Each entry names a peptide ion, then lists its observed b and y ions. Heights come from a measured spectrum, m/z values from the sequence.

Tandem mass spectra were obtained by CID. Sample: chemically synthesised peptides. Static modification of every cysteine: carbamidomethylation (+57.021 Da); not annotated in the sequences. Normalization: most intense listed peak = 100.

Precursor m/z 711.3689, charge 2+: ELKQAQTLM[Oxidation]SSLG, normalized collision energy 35
243.13 Th, 2 b2; 276.16 Th, 3 y3; 363.19 Th, 16 y4; 371.23 Th, 6 b3
400.22 Th, 1 b7++; 499.29 Th, 9 b4; 510.22 Th, 47 y5; 530.28 Th, 7 b9++
570.32 Th, 16 b5; 573.79 Th, 7 b10++; 617.31 Th, 35 b11++; 623.31 Th, 30 y6
646.85 Th, 13 y12++; 673.85 Th, 100 b12++; 698.38 Th, 54 b6; 724.35 Th, 35 y7
799.43 Th, 11 b7; 852.41 Th, 26 y8; 912.51 Th, 42 b8; 923.45 Th, 12 y9
1051.51 Th, 22 y10; 1059.55 Th, 37 b9; 1146.58 Th, 10 b10; 1179.60 Th, 6 y11
1233.61 Th, 9 b11

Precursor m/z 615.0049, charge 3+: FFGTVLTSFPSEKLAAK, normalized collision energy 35
218.15 Th, 1 y2; 265.69 Th, 1 y5++; 289.19 Th, 1 y3; 295.14 Th, 6 b2
330.21 Th, 1 y6++; 352.17 Th, 1 b3; 373.72 Th, 1 y7++; 402.27 Th, 1 y4
422.25 Th, 2 y8++; 453.21 Th, 1 b4; 495.78 Th, 1 y9++; 530.37 Th, 1 y5
539.30 Th, 2 y10++; 552.28 Th, 2 b5; 589.82 Th, 5 y11++; 646.37 Th, 13 y12++
659.41 Th, 1 y6; 665.37 Th, 1 b6; 695.90 Th, 11 y13++; 721.37 Th, 1 b13++
746.42 Th, 5 y14++; 746.44 Th, 5 y7; 766.41 Th, 15 b7; 774.94 Th, 100 y15++
777.91 Th, 1 b14++; 813.43 Th, 1 b15++; 843.49 Th, 2 y8; 848.95 Th, 13 b16++
853.45 Th, 1 b8; 990.56 Th, 1 y9; 1000.51 Th, 1 b9; 1077.59 Th, 1 y10
1097.57 Th, 1 b10; 1178.64 Th, 1 y11; 1291.73 Th, 1 y12; 1313.64 Th, 1 b12
1554.82 Th, 1 b14

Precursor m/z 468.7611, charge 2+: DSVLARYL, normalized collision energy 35
132.10 Th, 1 y1; 203.07 Th, 6 b2; 295.17 Th, 16 y2; 302.13 Th, 21 b3
318.20 Th, 3 y5++; 321.68 Th, 2 b6++; 367.73 Th, 13 y6++; 403.21 Th, 24 b7++
411.25 Th, 3 y7++; 415.22 Th, 36 b4; 451.27 Th, 43 y3; 486.26 Th, 10 b5
522.30 Th, 100 y4; 635.39 Th, 90 y5; 642.36 Th, 19 b6; 734.46 Th, 15 y6
805.42 Th, 22 b7; 821.49 Th, 1 y7

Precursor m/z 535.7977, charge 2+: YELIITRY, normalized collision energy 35
182.08 Th, 11 y1; 293.11 Th, 68 b2; 333.20 Th, 1 y5++; 338.18 Th, 9 y2
389.74 Th, 4 y6++; 406.20 Th, 43 b3; 439.23 Th, 43 y3; 445.26 Th, 30 b7++
454.27 Th, 1 y7++; 519.28 Th, 44 b4; 552.31 Th, 100 y4; 632.37 Th, 18 b5
665.40 Th, 51 y5; 733.41 Th, 4 b6; 778.48 Th, 84 y6; 889.51 Th, 19 b7
907.52 Th, 2 y7

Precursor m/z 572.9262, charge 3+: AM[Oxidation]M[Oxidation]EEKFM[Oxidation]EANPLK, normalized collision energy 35
179.13 Th, 1 y3++; 219.08 Th, 5 b2; 236.15 Th, 1 y4++; 260.20 Th, 1 y2
336.19 Th, 1 y6++; 357.25 Th, 4 y3; 366.12 Th, 2 b3; 376.65 Th, 1 b6++
409.71 Th, 2 y7++; 471.29 Th, 5 y4; 483.24 Th, 4 y8++; 495.16 Th, 5 b4
523.70 Th, 4 b8++; 542.33 Th, 9 y5; 547.29 Th, 10 y9++; 588.22 Th, 2 b9++
611.81 Th, 12 y10++; 623.74 Th, 2 b10++; 624.20 Th, 3 b5; 671.37 Th, 8 y6
676.33 Th, 16 y11++; 680.76 Th, 7 b11++; 729.29 Th, 7 b12++; 749.85 Th, 100 y12++
752.30 Th, 7 b6; 785.83 Th, 14 b13++; 818.41 Th, 3 y7; 823.37 Th, 1 y13++
899.36 Th, 4 b7; 965.48 Th, 2 y8; 1046.40 Th, 1 b8; 1093.57 Th, 1 y9
1175.44 Th, 1 b9; 1222.61 Th, 1 y10; 1246.48 Th, 1 b10; 1360.52 Th, 1 b11

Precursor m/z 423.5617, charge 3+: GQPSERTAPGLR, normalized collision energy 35
173.12 Th, 1 y3++; 175.12 Th, 1 y1; 186.09 Th, 18 b2; 221.64 Th, 2 y4++
257.16 Th, 2 y5++; 283.14 Th, 3 b3; 288.20 Th, 1 y2; 328.16 Th, 1 b6++
345.22 Th, 2 y3; 370.17 Th, 2 b4; 385.74 Th, 2 y7++; 414.20 Th, 34 b8++
442.28 Th, 9 y4; 450.26 Th, 1 y8++; 491.24 Th, 1 b10++; 493.77 Th, 7 y9++
499.21 Th, 9 b5; 513.31 Th, 10 y5; 542.30 Th, 100 y10++; 606.33 Th, 1 y11++
614.36 Th, 1 y6; 655.32 Th, 1 b6; 756.36 Th, 1 b7; 770.46 Th, 1 y7
827.40 Th, 1 b8; 924.45 Th, 1 b9

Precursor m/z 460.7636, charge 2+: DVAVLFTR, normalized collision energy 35
175.12 Th, 3 y1; 215.10 Th, 40 b2; 268.66 Th, 1 y4++; 276.17 Th, 10 y2
286.14 Th, 43 b3; 353.72 Th, 7 y6++; 385.21 Th, 65 b4; 403.25 Th, 1 y7++
423.24 Th, 56 y3; 498.29 Th, 40 b5; 536.32 Th, 100 y4; 635.39 Th, 38 y5
645.36 Th, 8 b6; 706.42 Th, 91 y6; 746.41 Th, 3 b7; 805.49 Th, 1 y7

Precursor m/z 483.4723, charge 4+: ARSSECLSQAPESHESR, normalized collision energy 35
158.09 Th, 1 b3++; 175.12 Th, 1 y1; 228.15 Th, 1 b2; 262.15 Th, 2 y2
264.63 Th, 1 y4++; 266.13 Th, 4 b5++; 281.13 Th, 2 y7+++; 308.15 Th, 12 y5++
315.18 Th, 1 b3; 346.15 Th, 13 b6++; 376.51 Th, 25 y10+++; 391.19 Th, 4 y3
402.69 Th, 48 b7++; 414.20 Th, 9 y11+++; 421.19 Th, 23 y7++; 446.20 Th, 31 b8++
456.71 Th, 29 y8++; 467.55 Th, 13 y12+++; 510.23 Th, 8 b9++; 510.56 Th, 8 y13+++
514.23 Th, 1 b14+++; 520.74 Th, 43 y9++; 528.25 Th, 2 y4; 531.25 Th, 10 b5
539.57 Th, 1 y14+++; 545.75 Th, 16 b10++; 557.25 Th, 1 b15+++; 564.26 Th, 100 y10++
586.26 Th, 1 b16+++; 594.28 Th, 1 b11++; 615.28 Th, 2 y5; 620.80 Th, 24 y11++
658.80 Th, 1 b12++; 691.28 Th, 10 b6; 700.81 Th, 4 y12++; 702.31 Th, 1 b13++
744.33 Th, 1 y6; 765.34 Th, 1 y13++; 804.37 Th, 8 b7; 841.38 Th, 1 y7
852.37 Th, 1 y15++; 878.88 Th, 1 b16++; 891.40 Th, 1 b8; 912.42 Th, 1 y8
930.42 Th, 1 y16++; 1090.49 Th, 1 b10

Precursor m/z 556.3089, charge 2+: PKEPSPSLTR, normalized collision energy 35
175.12 Th, 1 y1; 226.15 Th, 22 b2; 270.14 Th, 1 b5++; 276.17 Th, 1 y2
287.17 Th, 1 y5++; 330.69 Th, 1 y6++; 355.20 Th, 41 b3; 362.19 Th, 1 b7++
379.21 Th, 1 y7++; 389.25 Th, 1 y3; 443.74 Th, 1 y8++; 452.25 Th, 1 b4
469.25 Th, 2 b9++; 476.28 Th, 1 y4; 507.78 Th, 13 y9++; 539.28 Th, 6 b5
573.34 Th, 4 y5; 636.34 Th, 1 b6; 660.37 Th, 2 y6; 723.37 Th, 1 b7
757.42 Th, 100 y7; 836.45 Th, 1 b8; 886.46 Th, 46 y8; 937.50 Th, 2 b9
1014.56 Th, 1 y9